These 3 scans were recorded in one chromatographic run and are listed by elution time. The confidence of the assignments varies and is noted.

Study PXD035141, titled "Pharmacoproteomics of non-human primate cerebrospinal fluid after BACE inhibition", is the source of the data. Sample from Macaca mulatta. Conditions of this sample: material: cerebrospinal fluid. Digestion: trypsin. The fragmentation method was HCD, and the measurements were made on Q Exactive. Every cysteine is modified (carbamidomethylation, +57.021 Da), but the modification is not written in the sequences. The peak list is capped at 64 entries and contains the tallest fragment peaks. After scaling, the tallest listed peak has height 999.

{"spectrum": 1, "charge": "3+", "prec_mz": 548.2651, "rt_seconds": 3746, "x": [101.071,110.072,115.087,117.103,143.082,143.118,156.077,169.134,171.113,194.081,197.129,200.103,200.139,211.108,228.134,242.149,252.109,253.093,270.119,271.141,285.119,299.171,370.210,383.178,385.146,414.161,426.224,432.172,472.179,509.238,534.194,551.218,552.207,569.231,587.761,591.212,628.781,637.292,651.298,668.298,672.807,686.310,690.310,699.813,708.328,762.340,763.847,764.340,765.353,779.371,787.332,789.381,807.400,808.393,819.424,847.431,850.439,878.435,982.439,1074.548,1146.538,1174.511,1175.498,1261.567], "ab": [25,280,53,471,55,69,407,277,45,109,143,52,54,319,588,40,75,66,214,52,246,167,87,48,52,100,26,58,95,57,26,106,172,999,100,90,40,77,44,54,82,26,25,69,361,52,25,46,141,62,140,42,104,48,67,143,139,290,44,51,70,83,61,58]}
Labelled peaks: no ion series assigned
Sequence: no confident match

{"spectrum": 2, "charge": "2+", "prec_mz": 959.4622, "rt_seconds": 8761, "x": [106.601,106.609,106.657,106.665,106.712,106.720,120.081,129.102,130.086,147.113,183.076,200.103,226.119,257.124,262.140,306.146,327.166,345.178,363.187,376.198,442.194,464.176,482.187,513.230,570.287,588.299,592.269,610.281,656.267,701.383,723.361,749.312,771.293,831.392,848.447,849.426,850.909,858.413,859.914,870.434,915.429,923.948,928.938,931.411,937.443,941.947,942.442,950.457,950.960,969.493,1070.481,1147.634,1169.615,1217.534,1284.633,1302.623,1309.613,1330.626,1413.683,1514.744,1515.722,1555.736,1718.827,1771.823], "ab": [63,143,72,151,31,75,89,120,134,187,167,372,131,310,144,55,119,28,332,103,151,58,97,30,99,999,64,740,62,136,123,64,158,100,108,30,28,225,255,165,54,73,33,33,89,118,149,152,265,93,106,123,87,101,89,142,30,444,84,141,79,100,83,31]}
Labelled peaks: 147.11 = y1 | 262.14 = y2 | 363.19 = y3 | 588.30 = y5 | 701.38 = y6 | 848.45 = y7 | 1147.63 = y10 | 1284.63 = y11 | 1413.68 = y12 | 1514.74 = y13 | 1718.83 = y15 | 859.91 = y15^2 | 923.95 = y16^2 | 200.10 = b2 | 257.12 = b3 | 771.29 = b7 | 1070.48 = b10 | 1217.53 = b11 | 1330.63 = b12 | 1555.74 = b14 | 1771.82 = b16 | 129.10 = y1-H2O | 130.09 = y1-NH3 | 345.18 = y3-H2O | 570.29 = y5-H2O | 850.91 = y15-H2O^2 | 915.43 = y16-NH3^2 | 183.08 = b2-NH3 | 950.46 = precursor-H2O^2 | 950.96 = precursor-NH3^2 | 226.12 = int. PQ | 306.15 = int. GFT | 327.17 = int. PQT | 442.19 = int. PQTD | 120.08 = F immonium
Sequence: AQGFTEDSIVFLPQTDK and a sodium ion in place of a proton (+21.982 Da), position not fixed by the fragments, probability 0.90

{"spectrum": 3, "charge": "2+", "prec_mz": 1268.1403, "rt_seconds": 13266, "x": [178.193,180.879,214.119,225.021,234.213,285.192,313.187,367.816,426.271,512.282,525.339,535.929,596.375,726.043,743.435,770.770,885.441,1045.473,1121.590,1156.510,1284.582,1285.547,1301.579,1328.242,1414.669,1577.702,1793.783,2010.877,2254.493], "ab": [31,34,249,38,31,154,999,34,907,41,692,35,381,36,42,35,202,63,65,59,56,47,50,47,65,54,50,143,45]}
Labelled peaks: 512.28 = y4 | 885.44 = y7 | 1045.47 = y8 | 1301.58 = y10 | 1414.67 = y11 | 214.12 = b2 | 313.19 = b3 | 426.27 = b4 | 525.34 = b5 | 596.38 = b6 | 743.44 = b7 | 1121.59 = b10 | 1156.51 = y9-NH3 | 1284.58 = y10-NH3 | 285.19 = a3
Sequence: (carb)-GLVLVAFSQYLQQCPFEEHVK, probability 0.90
Mass error: +1.3 ppm